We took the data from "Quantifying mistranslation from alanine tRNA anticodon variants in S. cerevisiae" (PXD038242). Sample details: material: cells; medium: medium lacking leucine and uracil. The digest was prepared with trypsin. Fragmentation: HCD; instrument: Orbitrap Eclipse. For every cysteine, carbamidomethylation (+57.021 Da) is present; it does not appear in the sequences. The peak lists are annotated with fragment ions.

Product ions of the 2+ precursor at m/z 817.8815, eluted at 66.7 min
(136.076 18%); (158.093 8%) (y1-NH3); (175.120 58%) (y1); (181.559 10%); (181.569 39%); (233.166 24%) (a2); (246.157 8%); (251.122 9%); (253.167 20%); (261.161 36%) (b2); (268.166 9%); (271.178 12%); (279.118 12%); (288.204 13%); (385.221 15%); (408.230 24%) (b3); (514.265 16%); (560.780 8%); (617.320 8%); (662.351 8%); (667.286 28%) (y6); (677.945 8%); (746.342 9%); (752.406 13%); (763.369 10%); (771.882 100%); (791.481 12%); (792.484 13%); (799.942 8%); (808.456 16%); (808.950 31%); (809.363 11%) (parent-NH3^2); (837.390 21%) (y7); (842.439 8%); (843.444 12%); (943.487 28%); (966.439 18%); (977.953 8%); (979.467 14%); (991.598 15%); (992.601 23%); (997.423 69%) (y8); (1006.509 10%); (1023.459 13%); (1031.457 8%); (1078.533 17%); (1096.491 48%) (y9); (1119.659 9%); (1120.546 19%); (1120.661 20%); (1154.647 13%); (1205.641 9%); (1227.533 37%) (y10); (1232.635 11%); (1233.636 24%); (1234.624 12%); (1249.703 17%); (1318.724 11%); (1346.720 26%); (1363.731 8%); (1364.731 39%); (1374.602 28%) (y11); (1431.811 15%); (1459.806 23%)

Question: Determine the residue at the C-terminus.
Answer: Arginine, symbol R.

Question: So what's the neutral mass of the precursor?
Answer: 1633.748 Da, found by subtracting 1.00728 from the m/z and multiplying the difference by 2.

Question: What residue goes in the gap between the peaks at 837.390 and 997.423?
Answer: Here the gap is 160.033, a match for cysteine (C) with carbamidomethylation with its residue mass of 160.031.

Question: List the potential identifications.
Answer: LFFMVCK[Acetyl]SCGSTR
Posterior probability: 0.99